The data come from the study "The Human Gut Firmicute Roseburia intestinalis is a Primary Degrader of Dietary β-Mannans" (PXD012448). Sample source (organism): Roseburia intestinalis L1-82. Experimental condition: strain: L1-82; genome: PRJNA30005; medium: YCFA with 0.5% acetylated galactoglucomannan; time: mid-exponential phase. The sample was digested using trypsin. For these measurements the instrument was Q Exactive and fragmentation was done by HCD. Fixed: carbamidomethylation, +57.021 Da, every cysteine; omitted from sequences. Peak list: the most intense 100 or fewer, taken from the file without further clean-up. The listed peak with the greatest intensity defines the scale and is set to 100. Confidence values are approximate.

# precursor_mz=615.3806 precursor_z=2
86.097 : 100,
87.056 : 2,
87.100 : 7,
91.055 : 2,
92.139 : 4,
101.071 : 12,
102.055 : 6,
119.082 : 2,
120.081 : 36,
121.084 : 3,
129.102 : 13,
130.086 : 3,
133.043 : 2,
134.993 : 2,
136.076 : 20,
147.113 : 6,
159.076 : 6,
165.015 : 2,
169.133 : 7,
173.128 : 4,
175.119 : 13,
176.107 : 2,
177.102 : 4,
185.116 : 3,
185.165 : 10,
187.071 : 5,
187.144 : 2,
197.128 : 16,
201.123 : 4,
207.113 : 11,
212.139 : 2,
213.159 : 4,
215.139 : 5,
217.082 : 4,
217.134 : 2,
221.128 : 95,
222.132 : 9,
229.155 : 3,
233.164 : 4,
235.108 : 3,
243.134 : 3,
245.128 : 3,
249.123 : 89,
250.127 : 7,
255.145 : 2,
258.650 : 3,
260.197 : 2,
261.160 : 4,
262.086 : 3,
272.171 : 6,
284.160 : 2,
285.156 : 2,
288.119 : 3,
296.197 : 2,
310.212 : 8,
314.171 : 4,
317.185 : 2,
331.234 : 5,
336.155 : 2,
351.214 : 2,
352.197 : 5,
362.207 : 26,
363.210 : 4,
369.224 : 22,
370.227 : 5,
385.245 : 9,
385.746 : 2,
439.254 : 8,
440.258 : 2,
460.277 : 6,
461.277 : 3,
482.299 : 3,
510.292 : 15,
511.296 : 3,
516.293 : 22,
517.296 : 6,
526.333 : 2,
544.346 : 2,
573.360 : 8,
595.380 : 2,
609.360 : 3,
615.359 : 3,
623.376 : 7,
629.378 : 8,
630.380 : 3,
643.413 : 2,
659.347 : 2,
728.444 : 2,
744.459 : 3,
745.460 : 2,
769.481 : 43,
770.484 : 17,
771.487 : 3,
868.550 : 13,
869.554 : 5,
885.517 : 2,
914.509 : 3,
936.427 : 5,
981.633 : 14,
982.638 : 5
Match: TFIVPVIEALK [99%]
Chemical formula: C60H100N12O15
Intensity explained: 71%
Cleavages seen: 8 of 10
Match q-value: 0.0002
What each peak is: 86.097 = immonium L/I; 87.100 = immonium L/I M+1; 102.055 = immonium E; 120.081 = immonium F; 121.084 = immonium F M+1; 129.102 = y1-H2O; 130.086 = y1-NH3; 147.113 = y1; 169.133 = int VP-CO; 185.165 = int IV-CO; 197.128 = int VP; 213.159 = int IV; 215.139 = int IE-CO; 221.128 = a2; 222.132 = a2 M+1; 233.164 = int FI-CO; 243.134 = int IE; 249.123 = b2; 250.127 = b2 M+1; 260.197 = y2; 261.160 = int FI; 296.197 = int VPV; 310.212 = int IVP; 314.171 = int IEA; 331.234 = y3; 362.207 = b3; 363.210 = b3 M+1; 385.245 = y7(2+); 385.746 = y7(2+) M+1; 439.254 = int PVIE; 440.258 = int PVIE M+1; 460.277 = y4; 461.277 = y4 M+1; 510.292 = int PVIEA; 511.296 = int PVIEA M+1; 573.360 = y5; 623.376 = int PVIEAL; 769.481 = y7; 770.484 = y7 M+1; 771.487 = y7 M+2; 868.550 = y8; 869.554 = y8 M+1; 981.633 = y9; 982.638 = y9 M+1